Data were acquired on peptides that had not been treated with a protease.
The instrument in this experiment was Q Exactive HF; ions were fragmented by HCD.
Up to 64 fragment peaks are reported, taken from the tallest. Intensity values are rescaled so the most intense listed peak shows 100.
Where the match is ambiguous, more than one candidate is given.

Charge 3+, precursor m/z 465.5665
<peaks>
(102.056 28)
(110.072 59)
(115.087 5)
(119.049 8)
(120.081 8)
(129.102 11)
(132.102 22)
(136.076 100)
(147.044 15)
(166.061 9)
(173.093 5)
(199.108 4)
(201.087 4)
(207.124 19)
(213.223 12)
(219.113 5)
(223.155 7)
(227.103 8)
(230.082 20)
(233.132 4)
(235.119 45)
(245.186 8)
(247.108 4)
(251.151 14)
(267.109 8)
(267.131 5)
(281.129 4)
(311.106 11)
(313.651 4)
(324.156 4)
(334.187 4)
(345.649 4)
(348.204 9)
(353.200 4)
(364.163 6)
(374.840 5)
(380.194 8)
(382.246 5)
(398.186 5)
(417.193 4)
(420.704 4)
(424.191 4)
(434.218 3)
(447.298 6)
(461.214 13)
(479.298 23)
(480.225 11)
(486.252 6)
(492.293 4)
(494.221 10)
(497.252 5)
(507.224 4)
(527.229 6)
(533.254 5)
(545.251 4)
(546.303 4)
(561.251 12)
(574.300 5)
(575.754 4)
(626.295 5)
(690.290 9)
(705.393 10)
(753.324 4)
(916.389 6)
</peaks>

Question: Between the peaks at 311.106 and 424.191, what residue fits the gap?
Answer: Here the gap is 113.085, a match for leucine or isoleucine (L/I) with its residue mass of 113.084.

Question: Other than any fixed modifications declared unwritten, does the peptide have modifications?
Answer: Yes, list oxidation on M2.

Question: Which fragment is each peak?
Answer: 132.102 -> y(1)+ | 245.186 -> y(2)+ | 382.246 -> y(3)+ | 479.298 -> y(4)+ | 705.393 -> y(6)+ | 353.200 -> y(6)++ | 486.252 -> y(8)++ | 311.106 -> b(2)+ | 424.191 -> b(3)+ | 561.251 -> b(4)+ | 281.129 -> b(4)++ | 690.290 -> b(5)+ | 345.649 -> b(5)++ | 916.389 -> b(7)+ | 507.224 -> b(8)++ | 575.754 -> b(9)++ | 247.108 -> b(2)-CH4SO+ | 497.252 -> b(4)-CH4SO+ | 626.295 -> b(5)-CH4SO+ | 533.254 -> a(4)+ | 199.108 -> internal EP-CO | 207.124 -> internal PH-CO | 223.155 -> internal IH-CO | 227.103 -> internal EP | 235.119 -> internal PH | 251.151 -> internal IH | 267.109 -> internal HE | 324.156 -> internal PEP | 348.204 -> internal PHI | 364.163 -> internal HEP | 380.194 -> internal IHE | 398.186 -> internal M(ox)IH | 461.214 -> internal PEPH | 527.229 -> internal M(ox)IHE | 574.300 -> internal PEPHI | 102.056 -> E immonium | 110.072 -> H immonium | 136.076 -> Y immonium

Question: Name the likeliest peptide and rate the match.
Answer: YM(ox)IHEPEPHIL (prob. 99%)